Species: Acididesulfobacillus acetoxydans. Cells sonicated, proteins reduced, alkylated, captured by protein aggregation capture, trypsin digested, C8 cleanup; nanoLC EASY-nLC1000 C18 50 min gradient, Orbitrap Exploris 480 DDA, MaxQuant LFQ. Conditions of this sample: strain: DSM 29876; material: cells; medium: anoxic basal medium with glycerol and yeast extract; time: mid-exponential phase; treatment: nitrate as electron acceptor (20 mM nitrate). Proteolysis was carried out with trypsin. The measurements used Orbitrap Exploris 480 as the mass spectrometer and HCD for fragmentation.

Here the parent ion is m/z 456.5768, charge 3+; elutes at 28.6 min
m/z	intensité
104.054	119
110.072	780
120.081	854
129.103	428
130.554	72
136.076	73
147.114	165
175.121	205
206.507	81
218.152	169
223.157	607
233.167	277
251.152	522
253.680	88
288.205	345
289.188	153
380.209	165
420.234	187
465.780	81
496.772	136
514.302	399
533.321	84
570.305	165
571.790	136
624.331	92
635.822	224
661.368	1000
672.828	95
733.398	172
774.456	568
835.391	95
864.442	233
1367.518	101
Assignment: FLDKMAELMAAK
Match confidence: 0.99
Molecular formula: C61H102N14O17S2
Precursor error: +7.1 ppm
Bond coverage: 8 of 11
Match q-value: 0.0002
Observed mass: 1366.709 Da
Order taken from the database: F1-D3, A6-E7
Fragment matches: 147.114 (y1 +K); 218.152 (y2 +A); 289.188 (y3 +A); 420.234 (y4 +M); 533.321 (y5 +L); 733.398 (y7 +AE); 864.442 (y8 +M); 496.772 (y9^2+ +K); 129.103 (y1-H2O); 233.167 (a2); 104.054 (imm. M); 120.081 (imm. F)